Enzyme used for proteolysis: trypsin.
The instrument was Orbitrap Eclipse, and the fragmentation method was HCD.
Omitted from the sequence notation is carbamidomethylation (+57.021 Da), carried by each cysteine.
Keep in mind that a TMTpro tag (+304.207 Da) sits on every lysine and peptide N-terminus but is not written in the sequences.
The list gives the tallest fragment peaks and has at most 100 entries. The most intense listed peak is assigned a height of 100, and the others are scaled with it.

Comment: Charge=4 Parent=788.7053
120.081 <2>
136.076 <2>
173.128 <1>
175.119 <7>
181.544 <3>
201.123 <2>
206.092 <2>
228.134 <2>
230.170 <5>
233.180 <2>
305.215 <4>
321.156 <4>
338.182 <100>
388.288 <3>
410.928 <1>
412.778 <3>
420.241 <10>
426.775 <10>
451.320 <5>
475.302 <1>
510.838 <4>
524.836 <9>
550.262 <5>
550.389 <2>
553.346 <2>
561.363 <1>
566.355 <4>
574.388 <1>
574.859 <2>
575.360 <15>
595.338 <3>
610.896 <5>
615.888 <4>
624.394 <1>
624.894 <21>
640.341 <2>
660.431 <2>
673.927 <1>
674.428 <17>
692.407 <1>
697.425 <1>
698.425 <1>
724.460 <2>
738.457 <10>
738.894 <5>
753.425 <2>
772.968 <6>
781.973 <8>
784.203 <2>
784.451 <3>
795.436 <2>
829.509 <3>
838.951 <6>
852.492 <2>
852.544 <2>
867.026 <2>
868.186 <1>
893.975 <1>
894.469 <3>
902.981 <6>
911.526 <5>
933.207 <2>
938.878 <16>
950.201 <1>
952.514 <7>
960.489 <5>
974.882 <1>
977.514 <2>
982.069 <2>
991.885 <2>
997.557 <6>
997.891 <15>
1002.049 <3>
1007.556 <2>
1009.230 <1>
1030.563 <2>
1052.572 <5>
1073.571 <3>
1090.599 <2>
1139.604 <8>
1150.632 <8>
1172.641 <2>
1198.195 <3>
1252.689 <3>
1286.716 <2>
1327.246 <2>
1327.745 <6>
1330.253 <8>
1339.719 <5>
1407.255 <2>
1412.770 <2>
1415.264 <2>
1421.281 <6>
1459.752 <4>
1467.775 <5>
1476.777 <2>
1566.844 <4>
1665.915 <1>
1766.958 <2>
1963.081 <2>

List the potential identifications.
DKPVTVVQSIGTEVIGTLRPDYR (prob. 99%)

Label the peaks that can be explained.
175.119 y1, 338.182 y2, 550.262 y4, 977.514 y8, 1090.599 y9, 595.338 y10 2+, 1476.777 y13, 738.894 y13 2+, 795.436 y14 2+, 838.951 y15 2+, 902.981 y16 2+, 952.514 y17 2+, 1002.049 y18 2+, 1052.572 y19 2+, 1150.632 y21 2+, 911.526 y22 3+, 420.241 b1, 852.544 b2, 426.775 b2 2+, 475.302 b3 2+, 524.836 b4 2+, 575.360 b5 2+, 624.894 b6 2+, 674.428 b7 2+, 738.457 b8 2+, 781.973 b9 2+, 867.026 b11 2+, 982.069 b13 2+, 868.186 b19 3+, 938.878 b21 3+, 321.156 y2-NH3, 960.489 y8-NH3, 1073.571 y9-NH3, 1172.641 y10-NH3, 1459.752 y13-NH3, 893.975 y16-H2O 2+, 894.469 y16-NH3 2+, 566.355 b5-H2O 2+, 615.888 b6-H2O 2+, 772.968 b9-H2O 2+, 829.509 b10-H2O 2+, 784.203 p-H2O 4+, 784.451 p-NH3 4+, 173.128 int(VT-CO), 201.123 int(VT), 228.134 int(VQ), 136.076 imm Y, 305.215 cleaved tag

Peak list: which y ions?
y1, y2, y4, y8, y9, y10, y13, y14, y15, y16, y17, y18, y19, y21 and y22.

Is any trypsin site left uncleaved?
Count: 0.

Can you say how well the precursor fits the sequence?
The theoretical value, m/z 788.7047, yields a relative error of +0.7 ppm.